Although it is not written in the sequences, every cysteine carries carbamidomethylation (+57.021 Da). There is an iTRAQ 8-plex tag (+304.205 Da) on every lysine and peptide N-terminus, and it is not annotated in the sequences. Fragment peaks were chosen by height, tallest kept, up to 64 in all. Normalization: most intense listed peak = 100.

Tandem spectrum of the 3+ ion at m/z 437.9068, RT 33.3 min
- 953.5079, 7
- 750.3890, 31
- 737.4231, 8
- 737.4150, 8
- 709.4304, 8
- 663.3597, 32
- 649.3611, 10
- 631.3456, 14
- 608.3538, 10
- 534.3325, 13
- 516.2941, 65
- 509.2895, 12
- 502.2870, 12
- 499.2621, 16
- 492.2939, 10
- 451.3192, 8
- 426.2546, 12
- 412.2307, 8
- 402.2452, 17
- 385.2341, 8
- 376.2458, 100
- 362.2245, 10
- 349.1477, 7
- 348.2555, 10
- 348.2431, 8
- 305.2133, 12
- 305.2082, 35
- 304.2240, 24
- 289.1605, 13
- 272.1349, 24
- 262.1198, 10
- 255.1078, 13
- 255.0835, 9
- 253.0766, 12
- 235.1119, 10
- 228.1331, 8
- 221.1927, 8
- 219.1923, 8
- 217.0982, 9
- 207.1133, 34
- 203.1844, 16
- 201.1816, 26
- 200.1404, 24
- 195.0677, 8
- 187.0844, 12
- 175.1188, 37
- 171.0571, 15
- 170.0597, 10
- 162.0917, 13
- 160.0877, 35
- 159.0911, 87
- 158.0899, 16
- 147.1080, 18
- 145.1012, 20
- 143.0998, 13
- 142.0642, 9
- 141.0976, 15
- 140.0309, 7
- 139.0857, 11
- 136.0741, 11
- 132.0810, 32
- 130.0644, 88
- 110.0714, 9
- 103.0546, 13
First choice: AWSFNINR
Conf.: 99%
PTMs: only the fixed ones
Molecular formula: C53[13C]7H90N17[15N]O15
Theoretical neutral mass: 1310.7038 Da
Bonds covered: 7 of 7
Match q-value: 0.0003
Explained peaks:
b1	376.25
W immonium	159.09
y4	516.29
y1	175.12
y5	663.36
y6	750.39
y2-NH3	272.13
y3	402.25
y1-NH3	158.09
y4-NH3	499.26
b3-H2O	631.35
y2	289.16
a2	534.33
cleaved tag	305.21
b3	649.36
a1	348.26
SFN internal	349.15

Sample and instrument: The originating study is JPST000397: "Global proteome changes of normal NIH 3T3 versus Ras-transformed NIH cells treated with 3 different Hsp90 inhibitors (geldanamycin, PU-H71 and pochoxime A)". In terms of species, the sample is from Mus musculus. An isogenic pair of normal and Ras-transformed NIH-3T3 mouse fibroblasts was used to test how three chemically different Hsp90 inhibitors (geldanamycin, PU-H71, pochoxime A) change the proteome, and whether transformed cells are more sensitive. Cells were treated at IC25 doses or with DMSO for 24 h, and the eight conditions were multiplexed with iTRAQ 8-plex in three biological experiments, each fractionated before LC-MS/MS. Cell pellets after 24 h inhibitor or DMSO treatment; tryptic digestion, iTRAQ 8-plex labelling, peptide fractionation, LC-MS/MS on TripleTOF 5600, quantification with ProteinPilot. The sample: material: cultured fibroblast cells; time: 24 h treatment; medium: DMEM with 10% fetal bovine serum; mixed in run: normal NIH-3T3 and Ras-transformed NIH-3T3 cells treated with vehicle (DMSO), geldanamycin, PU-H71 or pochoxime A. Digestion of the proteins employed trypsin. MS instrument: TripleTOF 5600.